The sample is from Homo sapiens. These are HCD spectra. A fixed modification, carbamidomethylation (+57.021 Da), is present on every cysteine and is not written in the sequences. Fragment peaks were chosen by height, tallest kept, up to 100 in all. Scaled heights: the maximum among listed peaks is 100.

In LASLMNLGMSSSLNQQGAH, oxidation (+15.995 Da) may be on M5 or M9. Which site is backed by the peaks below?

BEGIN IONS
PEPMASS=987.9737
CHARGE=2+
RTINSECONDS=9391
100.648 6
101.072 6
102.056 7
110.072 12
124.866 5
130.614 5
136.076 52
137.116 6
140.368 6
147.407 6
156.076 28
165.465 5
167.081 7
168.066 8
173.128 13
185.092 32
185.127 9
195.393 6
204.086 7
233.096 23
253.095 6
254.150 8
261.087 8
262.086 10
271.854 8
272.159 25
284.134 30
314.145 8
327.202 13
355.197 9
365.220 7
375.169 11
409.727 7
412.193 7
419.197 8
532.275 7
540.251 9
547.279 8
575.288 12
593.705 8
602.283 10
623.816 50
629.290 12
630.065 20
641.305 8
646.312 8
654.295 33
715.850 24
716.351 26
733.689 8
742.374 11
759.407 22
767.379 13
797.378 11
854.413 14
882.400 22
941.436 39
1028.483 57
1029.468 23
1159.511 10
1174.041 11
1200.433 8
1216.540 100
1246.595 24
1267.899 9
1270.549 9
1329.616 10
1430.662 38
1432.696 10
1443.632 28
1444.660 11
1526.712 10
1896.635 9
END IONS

M5 carries the modification: LASLM[Oxidation]NLGMSSSLNQQGAH. For b7+ at 759.407, y12+ at 1216.540 and y13+ at 1329.616, M5 gives a match and placement on M9 gives none.

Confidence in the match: 99%
Assigned peaks:
101.072 Imm-Q
110.072 Imm-H
156.076 y1+
185.127 b2+
254.150 b3-H2O+
262.086 M[Oxidation]N internal
272.159 b3+
284.134 y3+
314.145 QQG internal
375.169 LM[Oxidation]N internal
412.193 y4+
419.197 ASLM[Oxidation] internal
532.275 b5+
540.251 y5+
629.290 b6-NH3+
646.312 b6+
654.295 y6+
742.374 b7-NH3+
759.407 b7+
767.379 y7+
854.413 y8+
941.436 y9+
1028.483 y10+
1159.511 y11+
1216.540 y12+
1329.616 y13+